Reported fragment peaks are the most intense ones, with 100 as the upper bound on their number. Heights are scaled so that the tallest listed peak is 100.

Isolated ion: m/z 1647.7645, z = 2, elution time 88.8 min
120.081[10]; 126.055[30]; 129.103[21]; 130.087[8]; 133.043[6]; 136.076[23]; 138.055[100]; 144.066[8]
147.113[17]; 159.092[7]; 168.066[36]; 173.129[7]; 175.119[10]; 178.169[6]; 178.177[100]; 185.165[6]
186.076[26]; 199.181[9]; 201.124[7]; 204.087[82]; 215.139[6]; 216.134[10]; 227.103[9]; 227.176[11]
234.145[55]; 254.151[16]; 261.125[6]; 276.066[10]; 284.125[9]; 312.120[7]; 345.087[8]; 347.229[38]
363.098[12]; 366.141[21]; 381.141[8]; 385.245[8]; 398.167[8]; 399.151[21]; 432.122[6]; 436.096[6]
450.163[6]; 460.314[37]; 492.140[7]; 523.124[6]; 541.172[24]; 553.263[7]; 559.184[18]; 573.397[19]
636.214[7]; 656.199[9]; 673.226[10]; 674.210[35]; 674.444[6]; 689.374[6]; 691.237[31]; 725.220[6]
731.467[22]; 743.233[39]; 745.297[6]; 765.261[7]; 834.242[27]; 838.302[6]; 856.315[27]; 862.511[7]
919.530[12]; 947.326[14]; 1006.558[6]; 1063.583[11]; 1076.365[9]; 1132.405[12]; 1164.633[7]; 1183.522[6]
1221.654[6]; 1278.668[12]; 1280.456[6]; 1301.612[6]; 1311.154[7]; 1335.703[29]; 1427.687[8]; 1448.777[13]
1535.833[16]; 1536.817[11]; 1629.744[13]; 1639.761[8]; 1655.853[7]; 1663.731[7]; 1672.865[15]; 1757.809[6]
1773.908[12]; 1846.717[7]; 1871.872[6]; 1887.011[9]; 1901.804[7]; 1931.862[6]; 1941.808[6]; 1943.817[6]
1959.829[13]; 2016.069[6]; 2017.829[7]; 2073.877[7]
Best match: EAESC[+57.0215]DC[+57.0215]LQGFQ[-17.0265]LTHSLGGGTGSGMGTLLISK (50%); alternatively EAESC[+57.0215]DC[+57.0215]LQ[-17.0265]GFQLTHSLGGGTGSGMGTLLISK (10%); alternatively EAESC[+57.0215]DC[+57.0215]LQ[-17.0265]GFQLTHSLGGGTGSGMGTLLLSK (10%); alternatively something unlisted (30%)
Fragment assignments for the first candidate: {"Imm-F": 120.08, "y1-H2O": 129.10, "y1-NH3": 130.09, "Imm-C(cam)": 133.04, "y1": 147.11, "y2-H2O": 216.13, "y2": 234.15, "b3-H2O": 312.12, "int(SC[+57.0215]D-H2O)": 345.09, "y3": 347.23, "int(SC[+57.0215]D)": 363.10, "int(GTLL)": 385.25, "b4-H2O": 399.15, "int(C[+57.0215]DC[+57.0215])": 436.10, "y4": 460.31, "int(ESC[+57.0215]D)": 492.14, "int(SC[+57.0215]DC[+57.0215])": 523.12, "b5-H2O": 559.18, "y5": 573.40, "b6-H2O": 674.21, "y6": 674.44, "y7": 731.47, "b7-H2O": 834.24, "y8": 862.51, "y9": 919.53, "b8-H2O": 947.33, "y10": 1006.56, "y11": 1063.58, "b9-NH3": 1076.37, "b10-H2O": 1132.41, "y12": 1164.63, "y13": 1221.65, "y14": 1278.67, "b11-NH3": 1280.46, "y15": 1335.70, "y16": 1448.78, "y17": 1535.83, "y18-NH3": 1655.85, "y18": 1672.87, "y19": 1773.91, "b16": 1846.72, "y20": 1887.01, "b17-H2O": 1941.81, "b17": 1959.83, "b19": 2073.88}

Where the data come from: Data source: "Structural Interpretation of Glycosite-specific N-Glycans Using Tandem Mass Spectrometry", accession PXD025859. Proteins reduced (DTT), alkylated (iodoacetamide), trypsin digested twice, desalted on C18/HLB; intact glycopeptides enriched by Oasis MAX and/or ZIC-HILIC in different orders; some treated with exoglycosidases; LC-MS/MS on Orbitrap Fusion Lumos with stepped collision energy. Sample conditions: organism: Mus musculus; material: brain; treatment: sialidase. The digestion used trypsin. MS/MS on Orbitrap Fusion Lumos, fragmentation by HCD.